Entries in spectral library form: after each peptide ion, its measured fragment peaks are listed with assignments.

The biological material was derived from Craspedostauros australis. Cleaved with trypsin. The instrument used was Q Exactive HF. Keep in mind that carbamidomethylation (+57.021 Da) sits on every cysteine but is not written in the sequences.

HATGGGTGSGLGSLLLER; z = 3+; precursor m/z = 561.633
m/z 120.0804 intensidad 13
m/z 142.9321 intensidad 8
m/z 143.1174 intensidad 13
m/z 175.1188 intensidad 23 "y_1+"
m/z 209.1036 intensidad 9 "b_2+"
m/z 232.1947 intensidad 9
m/z 282.6294 intensidad 10 "b_7-H2O++"
m/z 304.1603 intensidad 10 "y_2+"
m/z 311.1404 intensidad 20 "b_8-H2O++"
m/z 345.6497 intensidad 20
m/z 354.6540 intensidad 16 "b_9-H2O++"
m/z 374.1640 intensidad 12
m/z 383.1672 intensidad 13 "b_10-H2O++"
m/z 417.2438 intensidad 24 "y_3+"
m/z 530.3274 intensidad 34 "y_4+"
m/z 643.4115 intensidad 17 "y_5+"
m/z 730.4419 intensidad 20 "y_6+"
m/z 731.4326 intensidad 10
m/z 765.3237 intensidad 20 "b_10-H2O+"
m/z 769.4489 intensidad 10 "y_7-H2O+"
m/z 783.3356 intensidad 42 "b_10+"
m/z 787.4657 intensidad 100 "y_7+"
m/z 900.5335 intensidad 12
m/z 1022.4855 intensidad 10
m/z 1139.3080 intensidad 11
m/z 1189.8872 intensidad 8
m/z 1312.9003 intensidad 9
ID confidence: secure